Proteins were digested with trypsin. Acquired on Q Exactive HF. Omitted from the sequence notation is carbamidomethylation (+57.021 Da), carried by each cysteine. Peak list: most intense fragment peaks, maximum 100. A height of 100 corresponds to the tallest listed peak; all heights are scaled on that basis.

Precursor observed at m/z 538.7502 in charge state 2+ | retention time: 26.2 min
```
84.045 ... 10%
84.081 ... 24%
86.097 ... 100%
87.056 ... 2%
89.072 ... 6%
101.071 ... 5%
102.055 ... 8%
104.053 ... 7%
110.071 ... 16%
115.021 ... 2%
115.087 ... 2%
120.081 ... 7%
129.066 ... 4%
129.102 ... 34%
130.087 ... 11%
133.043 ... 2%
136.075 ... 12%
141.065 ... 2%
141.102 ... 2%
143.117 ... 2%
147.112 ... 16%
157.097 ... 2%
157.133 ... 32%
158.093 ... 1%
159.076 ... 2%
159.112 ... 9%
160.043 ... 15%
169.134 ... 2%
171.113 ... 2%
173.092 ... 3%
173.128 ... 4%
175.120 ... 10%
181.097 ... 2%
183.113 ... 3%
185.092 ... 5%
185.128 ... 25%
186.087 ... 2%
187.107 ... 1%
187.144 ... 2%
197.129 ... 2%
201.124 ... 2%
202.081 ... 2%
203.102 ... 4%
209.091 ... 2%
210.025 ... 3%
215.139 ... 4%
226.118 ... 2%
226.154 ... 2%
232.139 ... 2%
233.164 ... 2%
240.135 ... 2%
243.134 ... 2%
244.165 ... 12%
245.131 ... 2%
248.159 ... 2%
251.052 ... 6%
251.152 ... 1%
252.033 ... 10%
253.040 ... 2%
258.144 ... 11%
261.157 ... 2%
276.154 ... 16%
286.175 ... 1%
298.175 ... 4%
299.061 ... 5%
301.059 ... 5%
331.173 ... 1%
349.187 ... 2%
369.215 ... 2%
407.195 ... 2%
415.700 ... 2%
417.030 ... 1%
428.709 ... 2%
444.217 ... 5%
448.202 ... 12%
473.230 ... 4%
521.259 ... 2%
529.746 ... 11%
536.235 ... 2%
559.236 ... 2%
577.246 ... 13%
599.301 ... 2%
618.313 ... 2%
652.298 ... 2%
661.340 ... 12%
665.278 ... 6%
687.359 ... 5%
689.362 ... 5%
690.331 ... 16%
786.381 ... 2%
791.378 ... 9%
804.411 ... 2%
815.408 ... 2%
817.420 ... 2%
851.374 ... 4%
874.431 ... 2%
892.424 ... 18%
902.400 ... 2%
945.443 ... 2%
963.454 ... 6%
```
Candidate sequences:
1) QPSVEEMEK (0.90)
Elemental formula: C44H73N11O18S | Precursor error: +0.3 ppm | Share of listed intensity explained: 26% | Bond coverage: 6 of 8 | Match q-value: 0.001 | Precursor neutral mass: 1075.486 Da
Peak identities:
y_1-H2O 129.102
imm K-NH3 84.081
y_1 147.112
y_2 276.154
y_1-NH3 130.087
y_2-H2O 258.144
p-H2O²⁺ 529.746
imm E-H2O 84.045
imm E 102.055
imm M 104.053
y_5 665.278
a_1 101.071
y_7 851.374
b_6-H2O 652.298
b_2-NH3 209.091
y_4 536.235
y_3 407.195
b_2 226.118
Likely interfering peptide: LATTLEGDEK (2+, m/z 538.78): b_2 185.128, b_3 286.175, y_4 448.202, y_5 577.246, y_6 690.331, y_7 791.378, y_8 892.424, y_9 963.454